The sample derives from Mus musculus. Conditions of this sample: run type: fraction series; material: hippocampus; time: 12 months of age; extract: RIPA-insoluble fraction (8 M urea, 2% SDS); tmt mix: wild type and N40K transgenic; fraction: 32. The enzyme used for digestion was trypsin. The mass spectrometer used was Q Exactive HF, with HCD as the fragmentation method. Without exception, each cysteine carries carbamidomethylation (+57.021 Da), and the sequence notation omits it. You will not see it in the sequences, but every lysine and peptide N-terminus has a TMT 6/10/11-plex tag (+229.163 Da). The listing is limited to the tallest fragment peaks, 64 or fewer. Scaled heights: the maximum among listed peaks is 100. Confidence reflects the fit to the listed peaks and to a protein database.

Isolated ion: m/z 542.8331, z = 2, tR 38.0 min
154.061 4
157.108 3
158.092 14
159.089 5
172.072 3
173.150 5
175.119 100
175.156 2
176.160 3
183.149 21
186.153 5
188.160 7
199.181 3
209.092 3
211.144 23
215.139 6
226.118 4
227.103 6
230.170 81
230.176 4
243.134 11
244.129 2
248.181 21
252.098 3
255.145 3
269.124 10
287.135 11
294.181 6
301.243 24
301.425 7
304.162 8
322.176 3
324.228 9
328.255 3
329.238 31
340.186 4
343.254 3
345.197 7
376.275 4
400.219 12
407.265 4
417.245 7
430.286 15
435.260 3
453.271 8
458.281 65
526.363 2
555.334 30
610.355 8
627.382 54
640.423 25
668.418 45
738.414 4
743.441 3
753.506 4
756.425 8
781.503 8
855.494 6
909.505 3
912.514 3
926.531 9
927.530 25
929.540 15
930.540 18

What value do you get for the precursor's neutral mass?
Subtract 1.00728 from the m/z and multiply the result by 2: 1083.652 Da.

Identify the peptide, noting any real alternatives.
VEPIIER
Estimated confidence: 0.99
Close rivals: n/a

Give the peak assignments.
157.108 is y1-H2O, 158.092 is y1-NH3, 175.119 is y1, 183.149 is internal PI-CO, 209.092 is internal EP-H2O, 211.144 is internal PI, 215.139 is internal IE-CO, 227.103 is internal EP, 230.170 is tag ion, 243.134 is internal IE, 287.135 is y2-NH3, 301.243 is a1, 304.162 is y2, 322.176 is internal EPI-H2O, 324.228 is internal PII, 329.238 is b1, 340.186 is internal EPI, 400.219 is y3-NH3, 417.245 is y3, 430.286 is a2, 453.271 is internal EPII, 458.281 is b2, 555.334 is b3, 610.355 is y5-NH3, 627.382 is y5, 640.423 is a4, 668.418 is b4, 738.414 is y6-H2O, 753.506 is a5, 756.425 is y6, 781.503 is b5

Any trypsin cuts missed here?
No, none.

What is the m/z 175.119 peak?
For m/z 175.119, the assignment is y1: the last residue (R), charge 1+.

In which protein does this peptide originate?
DBH-like monooxygenase protein 1 (Moxd1, Q9CXI3), residues 222 to 228.

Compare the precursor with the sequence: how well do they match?
By calculation the m/z is 542.8318, which means an error of +2.3 ppm.